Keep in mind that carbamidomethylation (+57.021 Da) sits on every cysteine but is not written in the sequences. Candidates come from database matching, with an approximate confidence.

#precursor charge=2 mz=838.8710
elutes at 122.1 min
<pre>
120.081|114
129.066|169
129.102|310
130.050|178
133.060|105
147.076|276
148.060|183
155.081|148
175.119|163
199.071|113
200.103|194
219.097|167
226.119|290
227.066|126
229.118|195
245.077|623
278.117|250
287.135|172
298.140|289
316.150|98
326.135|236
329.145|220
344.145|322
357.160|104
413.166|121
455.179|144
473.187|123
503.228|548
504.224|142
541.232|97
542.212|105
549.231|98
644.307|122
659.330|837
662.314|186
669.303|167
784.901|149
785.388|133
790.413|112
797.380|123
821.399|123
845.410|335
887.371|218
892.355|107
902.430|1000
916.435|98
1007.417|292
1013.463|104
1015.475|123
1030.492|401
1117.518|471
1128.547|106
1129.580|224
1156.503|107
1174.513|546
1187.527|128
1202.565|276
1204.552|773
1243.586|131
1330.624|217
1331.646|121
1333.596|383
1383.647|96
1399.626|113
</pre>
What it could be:
* EDVESSQGWRPQMQ: 0.99
PTMs: none; Elemental formula: C69H105N21O26S; Theoretical neutral mass: 1675.7260 Da; Explained intensity: 61%; Termini: one end was not made by the enzyme; Residues whose order the peaks leave open: E1-D2, P11-Q12
Fragment matches:
129.066  y1-H2O
130.050  y1-NH3
147.076  y1
226.119  int(PQ)
227.066  b2-H2O
229.118  int(VE)
245.077  b2
278.117  y2
316.150  a3
326.135  b3-H2O
344.145  b3
357.160  int(PQM)
455.179  b4-H2O
473.187  b4
503.228  y4
542.212  b5-H2O
659.330  y5
845.410  y6
902.430  y7
1013.463  y8-NH3
1030.492  y8
1117.518  y9
1156.503  b10-H2O
1174.513  b10
1187.527  y10-NH3
1204.552  y10
1333.596  y11
1399.626  b12

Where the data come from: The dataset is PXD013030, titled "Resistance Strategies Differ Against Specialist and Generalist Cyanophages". Recorded for this sample: organism: Synechococcus; treatment: cyanophage infection. Proteolysis: trypsin. Tandem mass spectra were obtained on Q Exactive by means of HCD fragmentation.